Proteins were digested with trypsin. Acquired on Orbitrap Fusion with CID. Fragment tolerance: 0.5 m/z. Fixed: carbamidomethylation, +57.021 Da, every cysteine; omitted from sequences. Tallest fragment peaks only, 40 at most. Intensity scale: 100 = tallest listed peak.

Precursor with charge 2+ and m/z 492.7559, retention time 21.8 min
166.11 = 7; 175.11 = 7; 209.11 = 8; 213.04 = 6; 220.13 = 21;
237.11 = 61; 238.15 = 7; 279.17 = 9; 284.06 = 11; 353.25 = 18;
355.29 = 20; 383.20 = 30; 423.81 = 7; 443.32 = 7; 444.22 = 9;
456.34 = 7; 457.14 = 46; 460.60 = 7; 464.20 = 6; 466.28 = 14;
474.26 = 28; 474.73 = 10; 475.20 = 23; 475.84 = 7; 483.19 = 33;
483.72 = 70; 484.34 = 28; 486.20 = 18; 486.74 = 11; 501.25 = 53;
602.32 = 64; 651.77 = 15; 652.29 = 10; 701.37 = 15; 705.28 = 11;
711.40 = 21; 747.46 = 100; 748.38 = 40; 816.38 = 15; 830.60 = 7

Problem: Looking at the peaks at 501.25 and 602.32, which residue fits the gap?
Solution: The difference is 101.07, which corresponds to threonine (T), residue mass 101.05.

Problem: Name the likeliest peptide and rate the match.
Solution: APDVTPTQR
ID confidence: near certain, 99%
Next best: n/a

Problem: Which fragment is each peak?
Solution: 175.11 y1, 284.06 b3, 383.20 b4, 457.14 y8^2, 466.28 b5-H2O, 483.72 parent-H2O^2, 501.25 y4, 602.32 y5, 701.37 y6, 816.38 y7

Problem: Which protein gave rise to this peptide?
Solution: VWFA domain-containing protein (AB1Y20_001358, A0AB34KBT6), residues 58 to 66.

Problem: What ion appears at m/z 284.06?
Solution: The ion observed at m/z 284.06 is b3. It represents the first 3 residues (APD), charge 1+.